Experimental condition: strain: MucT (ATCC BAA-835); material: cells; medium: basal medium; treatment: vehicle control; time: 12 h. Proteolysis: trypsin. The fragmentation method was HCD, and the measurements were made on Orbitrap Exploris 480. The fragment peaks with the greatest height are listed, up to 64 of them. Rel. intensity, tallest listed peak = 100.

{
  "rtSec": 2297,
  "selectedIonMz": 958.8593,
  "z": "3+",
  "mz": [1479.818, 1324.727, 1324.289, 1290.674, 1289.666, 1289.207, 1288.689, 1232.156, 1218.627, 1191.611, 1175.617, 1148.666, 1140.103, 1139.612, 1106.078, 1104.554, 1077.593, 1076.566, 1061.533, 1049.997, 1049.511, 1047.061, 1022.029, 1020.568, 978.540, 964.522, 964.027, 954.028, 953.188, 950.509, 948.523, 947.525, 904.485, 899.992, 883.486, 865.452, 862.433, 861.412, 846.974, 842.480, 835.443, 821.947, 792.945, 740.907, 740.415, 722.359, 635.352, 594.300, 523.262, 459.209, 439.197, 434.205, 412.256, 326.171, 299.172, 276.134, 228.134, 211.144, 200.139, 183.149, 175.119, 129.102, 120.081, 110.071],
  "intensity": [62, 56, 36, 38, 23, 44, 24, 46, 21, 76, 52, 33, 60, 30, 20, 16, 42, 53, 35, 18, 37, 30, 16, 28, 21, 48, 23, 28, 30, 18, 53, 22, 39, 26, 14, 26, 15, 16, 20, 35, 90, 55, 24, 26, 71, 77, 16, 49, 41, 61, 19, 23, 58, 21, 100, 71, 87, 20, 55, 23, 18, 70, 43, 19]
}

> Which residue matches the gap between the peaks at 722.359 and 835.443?
That is a gap of 113.084, so it matches leucine or isoleucine (L/I) (residue mass 113.084).

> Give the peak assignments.
175.119: y1
523.262: y5
594.300: y6
722.359: y7
835.443: y8
948.523: y9
1191.611: y11
1290.674: y12
964.522: y18²⁺
1022.029: y19²⁺
1140.103: y21²⁺
1175.617: y22²⁺
1232.156: y23²⁺
1288.689: y24²⁺
228.134: b2
299.172: b3
412.256: b4
947.525: b9
635.352: b12²⁺
792.945: b15²⁺
842.480: b16²⁺
899.992: b17²⁺
964.027: b18²⁺
1020.568: b19²⁺
200.139: a2
953.188: precursor-NH3³⁺
110.071: H immonium

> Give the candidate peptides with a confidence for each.
NLAIIAHVDHGKTTLVDQLLQAGGAYR
Conf.: 99%

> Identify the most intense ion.
m/z 299.172 is assigned as b3, that is, the first 3 residues (NLA), charge 1+.

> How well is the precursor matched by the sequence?
The calculated m/z is 958.8577, so the error is +1.7 ppm.